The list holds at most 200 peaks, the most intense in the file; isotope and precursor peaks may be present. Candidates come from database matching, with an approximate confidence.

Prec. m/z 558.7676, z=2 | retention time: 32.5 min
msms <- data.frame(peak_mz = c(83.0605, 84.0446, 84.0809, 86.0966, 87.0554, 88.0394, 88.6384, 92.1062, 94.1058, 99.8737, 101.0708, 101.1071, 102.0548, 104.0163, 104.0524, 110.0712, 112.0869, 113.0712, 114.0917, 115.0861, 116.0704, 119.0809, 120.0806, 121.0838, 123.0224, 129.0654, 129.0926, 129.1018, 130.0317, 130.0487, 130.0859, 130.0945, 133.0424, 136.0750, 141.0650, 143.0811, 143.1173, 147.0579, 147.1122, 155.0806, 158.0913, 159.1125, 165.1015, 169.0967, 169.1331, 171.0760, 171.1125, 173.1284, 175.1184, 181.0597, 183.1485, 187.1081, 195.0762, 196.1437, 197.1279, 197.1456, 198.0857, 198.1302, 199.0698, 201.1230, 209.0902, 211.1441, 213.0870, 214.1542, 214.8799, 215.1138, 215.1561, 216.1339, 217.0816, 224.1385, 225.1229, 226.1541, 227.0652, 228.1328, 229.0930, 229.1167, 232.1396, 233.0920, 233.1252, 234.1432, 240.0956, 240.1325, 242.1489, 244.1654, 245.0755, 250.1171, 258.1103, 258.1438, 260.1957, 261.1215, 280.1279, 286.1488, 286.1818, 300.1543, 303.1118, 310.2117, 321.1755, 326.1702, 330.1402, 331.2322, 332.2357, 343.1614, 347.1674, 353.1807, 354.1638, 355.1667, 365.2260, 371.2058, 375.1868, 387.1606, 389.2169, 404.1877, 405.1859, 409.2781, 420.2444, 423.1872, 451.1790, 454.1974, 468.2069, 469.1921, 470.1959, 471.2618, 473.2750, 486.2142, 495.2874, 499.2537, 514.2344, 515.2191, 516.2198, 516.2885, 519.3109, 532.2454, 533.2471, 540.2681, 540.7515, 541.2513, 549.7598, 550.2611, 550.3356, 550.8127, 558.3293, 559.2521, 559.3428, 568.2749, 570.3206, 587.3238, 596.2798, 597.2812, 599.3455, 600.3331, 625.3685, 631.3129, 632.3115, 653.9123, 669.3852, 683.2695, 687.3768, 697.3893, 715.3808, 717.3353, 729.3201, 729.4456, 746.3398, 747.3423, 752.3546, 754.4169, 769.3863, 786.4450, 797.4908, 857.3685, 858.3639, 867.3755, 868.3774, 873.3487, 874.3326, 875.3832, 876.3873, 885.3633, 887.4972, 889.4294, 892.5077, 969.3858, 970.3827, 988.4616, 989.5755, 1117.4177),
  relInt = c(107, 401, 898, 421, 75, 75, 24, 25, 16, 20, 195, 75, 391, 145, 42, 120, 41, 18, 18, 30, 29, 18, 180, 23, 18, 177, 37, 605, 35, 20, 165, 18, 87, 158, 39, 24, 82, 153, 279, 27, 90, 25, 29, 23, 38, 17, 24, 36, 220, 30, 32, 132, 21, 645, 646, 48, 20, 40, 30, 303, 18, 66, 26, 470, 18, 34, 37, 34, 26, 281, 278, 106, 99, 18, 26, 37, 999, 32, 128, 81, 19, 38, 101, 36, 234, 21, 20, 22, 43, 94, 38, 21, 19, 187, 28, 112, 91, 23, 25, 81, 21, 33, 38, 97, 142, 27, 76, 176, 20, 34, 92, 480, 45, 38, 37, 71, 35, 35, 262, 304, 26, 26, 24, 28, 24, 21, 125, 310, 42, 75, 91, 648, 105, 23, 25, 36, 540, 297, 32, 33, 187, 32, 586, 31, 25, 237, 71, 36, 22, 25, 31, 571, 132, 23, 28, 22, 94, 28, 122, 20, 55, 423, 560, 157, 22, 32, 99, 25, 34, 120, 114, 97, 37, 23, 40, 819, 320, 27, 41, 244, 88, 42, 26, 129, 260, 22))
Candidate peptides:
1. QLEDVQGDGR: almost certain
Mass error: -0.1 ppm
Matched intensity: 49%
Cleavages seen: 9 of 9
Order not fixed by the main ion series: none
What each peak is: 175.12 [y_1]; 232.14 [y_2]; 347.17 [y_3]; 404.19 [y_4]; 532.25 [y_5]; 631.31 [y_6]; 746.34 [y_7]; 875.38 [y_8]; 988.46 [y_9]; 242.15 [b_2]; 486.21 [b_4]; 158.09 [y_1-NH3]; 215.11 [y_2-NH3]; 330.14 [y_3-NH3]; 387.16 [y_4-NH3]; 514.23 [y_5-H2O]; 515.22 [y_5-NH3]; 258.11 [y_5-NH3^2]; 729.32 [y_7-NH3]; 857.37 [y_8-H2O]; 224.14 [b_2-H2O]; 225.12 [b_2-NH3]; 353.18 [b_3-H2O]; 354.16 [b_3-NH3]; 468.21 [b_4-H2O]; 469.19 [b_4-NH3]; 752.35 [b_7-H2O]; 867.38 [b_8-H2O]; 101.07 [a_1]; 214.15 [a_2]; 549.76 [precursor-H2O^2]; 217.08 [internal ED-CO]; 227.07 [internal ED-H2O]; 228.13 [internal VQ]; 245.08 [internal ED]; 343.16 [internal DVQ]; 84.04 [imm(E-H2O)]; 86.10 [imm(L/I)]; 88.04 [imm(D)]; 102.05 [imm(E)]; 112.09 [imm(R-NH3)]; 215.16 [a_2 isotope]; 355.17 [b_3-NH3 isotope]; 470.20 [b_4-NH3 isotope]; 516.22 [y_5-NH3 isotope]; 533.25 [y_5 isotope]; 550.26 [precursor-H2O^2 isotope]; 632.31 [y_6 isotope]; 747.34 [y_7 isotope]; 868.38 [b_8-H2O isotope]; 876.39 [y_8 isotope]

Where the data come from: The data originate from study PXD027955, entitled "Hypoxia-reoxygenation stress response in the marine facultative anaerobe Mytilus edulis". The specimen is from Mytilus edulis. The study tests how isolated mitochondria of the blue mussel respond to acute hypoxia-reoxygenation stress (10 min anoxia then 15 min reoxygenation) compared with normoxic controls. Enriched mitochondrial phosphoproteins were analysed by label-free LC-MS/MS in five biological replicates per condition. Digestive gland mitochondria; Pro-Q Diamond phosphoprotein enrichment; short SDS-PAGE, in-gel reduction, alkylation, trypsin digestion, StageTip cleanup; nano-LC reversed phase ESI-MS/MS on Q Exactive Plus, label-free. The sample: material: digestive gland mitochondria; extract: phosphoprotein enrichment; treatment: hypoxia-reoxygenation (10 min anoxia, 15 min reoxygenation). The protease used was trypsin.